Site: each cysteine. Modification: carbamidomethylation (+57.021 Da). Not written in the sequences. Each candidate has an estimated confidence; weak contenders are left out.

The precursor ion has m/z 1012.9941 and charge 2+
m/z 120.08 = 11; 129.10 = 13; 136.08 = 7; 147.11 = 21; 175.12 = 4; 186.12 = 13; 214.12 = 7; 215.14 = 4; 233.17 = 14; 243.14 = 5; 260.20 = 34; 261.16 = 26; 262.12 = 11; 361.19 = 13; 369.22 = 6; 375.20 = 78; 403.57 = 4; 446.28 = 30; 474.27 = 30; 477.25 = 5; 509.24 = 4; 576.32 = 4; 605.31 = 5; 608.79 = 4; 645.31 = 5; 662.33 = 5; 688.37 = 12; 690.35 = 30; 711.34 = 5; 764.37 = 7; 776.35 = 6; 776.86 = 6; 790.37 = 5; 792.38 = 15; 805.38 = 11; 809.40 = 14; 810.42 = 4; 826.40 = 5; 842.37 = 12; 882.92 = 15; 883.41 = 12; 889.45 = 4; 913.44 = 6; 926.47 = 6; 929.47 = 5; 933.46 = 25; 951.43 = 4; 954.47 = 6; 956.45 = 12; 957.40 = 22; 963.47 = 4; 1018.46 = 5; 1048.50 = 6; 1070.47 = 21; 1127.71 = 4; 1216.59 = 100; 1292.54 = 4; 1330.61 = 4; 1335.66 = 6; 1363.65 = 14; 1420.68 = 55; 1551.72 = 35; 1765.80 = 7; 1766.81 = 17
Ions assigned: 147.11: y1 | 260.20: y2 | 690.35: y5 | 805.38: y6 | 933.46: y7 | 1048.50: y8 | 1216.59: y10 | 608.79: y10²⁺ | 1363.65: y11 | 1420.68: y12 | 1551.72: y13 | 776.35: y13²⁺ | 882.92: y15²⁺ | 956.45: y16²⁺ | 261.16: b2 | 375.20: b3 | 474.27: b4 | 605.31: b5 | 662.33: b6 | 809.40: b7 | 1335.66: b12 | 1765.80: b15 | 883.41: b15²⁺ | 129.10: y1-H2O | 645.31: b6-NH3 | 792.38: b7-NH3 | 233.17: a2 | 446.28: a4 | 186.12: internal NV-CO | 214.12: internal NV | 262.12: internal FN | 361.19: internal FNV | 120.08: F immonium
Proposed peptide: IFNVMGFPADKDWEDIK [very strong]
Modifications: none
Molecular formula: C94H137N21O27S
Precursor error: +1.1 ppm
Matched intensity: 76%
Protein: Cyclin-dependent kinase 8 (CDK8, P49336)
Location: 255-271
Order not fixed by the main ion series: P8-A9, W13-D15

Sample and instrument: The specimen is from Homo sapiens. Digest: trypsin. Spectra were acquired by HCD fragmentation.